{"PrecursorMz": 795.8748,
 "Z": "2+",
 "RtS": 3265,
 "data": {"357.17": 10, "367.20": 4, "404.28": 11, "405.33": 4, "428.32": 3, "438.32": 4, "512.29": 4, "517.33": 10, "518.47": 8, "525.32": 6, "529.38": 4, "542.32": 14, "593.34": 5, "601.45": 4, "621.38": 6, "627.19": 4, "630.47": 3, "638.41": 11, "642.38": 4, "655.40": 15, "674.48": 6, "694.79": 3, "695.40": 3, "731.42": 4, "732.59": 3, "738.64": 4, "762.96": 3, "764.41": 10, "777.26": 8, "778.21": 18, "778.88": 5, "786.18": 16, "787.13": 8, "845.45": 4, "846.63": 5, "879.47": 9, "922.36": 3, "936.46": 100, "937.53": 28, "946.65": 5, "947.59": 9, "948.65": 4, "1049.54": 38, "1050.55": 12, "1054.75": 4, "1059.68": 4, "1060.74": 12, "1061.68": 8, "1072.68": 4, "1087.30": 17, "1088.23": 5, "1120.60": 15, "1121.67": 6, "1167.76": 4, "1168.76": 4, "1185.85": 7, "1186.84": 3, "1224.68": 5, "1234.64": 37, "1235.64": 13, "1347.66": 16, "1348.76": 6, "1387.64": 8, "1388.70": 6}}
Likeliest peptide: NEINAIGDYYAYGK
Confidence in the match: firm, 99%
Elemental formula: C72H103N17O24
Theoretical neutral mass: 1589.7362 Da
Matched intensity: 61%
Source protein: Arginine/lysine/ornithine decarboxylase (SAMN02745229_00756, A0A1M5UVA0)
Residues: 297-310
Organism: Butyrivibrio fibrisolvens
Precursor neutral mass: 1589.735 Da
Residues the ladder does not order: N1-E2, G13-K14
Peaks accounted for: y8 936.46, y9 1049.54, y11 1234.64, y8 isotope 937.53, y12 1347.66, b6 655.40, y10 1120.60, b5 542.32, y11 isotope 1235.64, y9 isotope 1050.55, b6-NH3 638.41, y6 764.41, b3 357.17, y7 879.47, b12 1387.64, y12 isotope 1348.76, b12 isotope 1388.70, y12++ 674.48, y10 isotope 1121.67, b11 1224.68, y5 601.45, y3 367.20, y4 438.32, b7-NH3 695.40

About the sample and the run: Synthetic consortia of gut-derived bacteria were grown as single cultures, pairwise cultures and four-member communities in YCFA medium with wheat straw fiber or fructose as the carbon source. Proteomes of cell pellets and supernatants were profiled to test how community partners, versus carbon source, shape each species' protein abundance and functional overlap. The sample: medium: YCFA medium. Proteins were subjected to digestion with trypsin. Method used for fragmentation: CID. Fragment tolerance: 0.5 m/z.